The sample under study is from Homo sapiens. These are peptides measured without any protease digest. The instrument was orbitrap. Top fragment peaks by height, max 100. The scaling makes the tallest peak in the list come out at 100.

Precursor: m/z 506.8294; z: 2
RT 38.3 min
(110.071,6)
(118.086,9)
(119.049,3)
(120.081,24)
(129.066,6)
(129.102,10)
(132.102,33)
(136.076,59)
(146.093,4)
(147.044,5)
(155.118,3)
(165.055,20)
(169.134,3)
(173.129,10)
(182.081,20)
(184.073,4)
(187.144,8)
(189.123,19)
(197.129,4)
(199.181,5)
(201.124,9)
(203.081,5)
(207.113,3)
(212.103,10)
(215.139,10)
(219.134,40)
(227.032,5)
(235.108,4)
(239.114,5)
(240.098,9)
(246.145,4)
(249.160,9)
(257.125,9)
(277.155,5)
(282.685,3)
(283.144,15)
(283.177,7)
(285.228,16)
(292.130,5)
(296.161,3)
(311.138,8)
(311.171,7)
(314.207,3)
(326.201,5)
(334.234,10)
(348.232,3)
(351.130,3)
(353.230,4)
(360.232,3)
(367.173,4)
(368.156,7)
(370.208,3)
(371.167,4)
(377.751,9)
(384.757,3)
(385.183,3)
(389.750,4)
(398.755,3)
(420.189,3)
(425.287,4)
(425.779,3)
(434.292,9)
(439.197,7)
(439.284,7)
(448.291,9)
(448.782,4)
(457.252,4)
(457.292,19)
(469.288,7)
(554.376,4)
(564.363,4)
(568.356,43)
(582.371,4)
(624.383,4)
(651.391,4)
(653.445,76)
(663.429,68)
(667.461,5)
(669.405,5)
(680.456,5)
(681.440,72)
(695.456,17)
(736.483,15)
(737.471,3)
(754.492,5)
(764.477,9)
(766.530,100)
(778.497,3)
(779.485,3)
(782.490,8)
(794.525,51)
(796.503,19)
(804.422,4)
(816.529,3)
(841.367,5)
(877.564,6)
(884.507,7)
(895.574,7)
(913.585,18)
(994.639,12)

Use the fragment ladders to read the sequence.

Neutral precursor mass: 1011.644 Da, from m/z 506.8294 at charge 2+.

The y-ion series, read from the C-terminus, with a start of 19.018 (water plus a proton):
y1 118.086: +99.068 = V
y2 219.134: +101.048 = T
y ion 816.529: +597.395 = a gap, not read here
y ion 913.585: +97.056 = P
Subtract the last y ion from the whole peptide (MH+): 99.07 = V

b ions in order from the N-terminus, measured from a proton (1.007):
b2 197.129: +196.122 = a gap (could be P + V, in either order)
b3 353.230: +156.101 = R
b5 568.356: +215.126 = a gap (could be K + S, in either order)
b6 681.440: +113.084 = L/I
b7 794.525: +113.085 = L/I
b8 895.574: +101.049 = T
Delta mass, final b ion to full peptide (MH+ minus water): 99.07 = V

Sequence with mass gaps: VPR<gap 215.126>LLTV. Any L could be I.

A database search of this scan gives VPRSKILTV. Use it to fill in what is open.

SK accounts for the 215.126 gap (calc. 215.127).
Calculated mass 1011.644 Da; observed 1011.644 Da.

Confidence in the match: 0.99
Labelled peaks:
766.530  a7
653.445  a6
681.440  b6
663.429  b6-H2O
794.525  b7
568.356  b5
219.134  y2
457.292  y8^2
913.585  y8
695.456  int PRSKIL
118.086  y1
201.124  y2-H2O
448.291  b8^2
469.288  int PRSK
895.574  b8
439.284  b8-H2O^2
877.564  b8-H2O
353.230  b3
448.782  y8-NH3^2
582.371  int PRSKI
197.129  b2
314.207  y3-H2O
816.529  y7
169.134  a2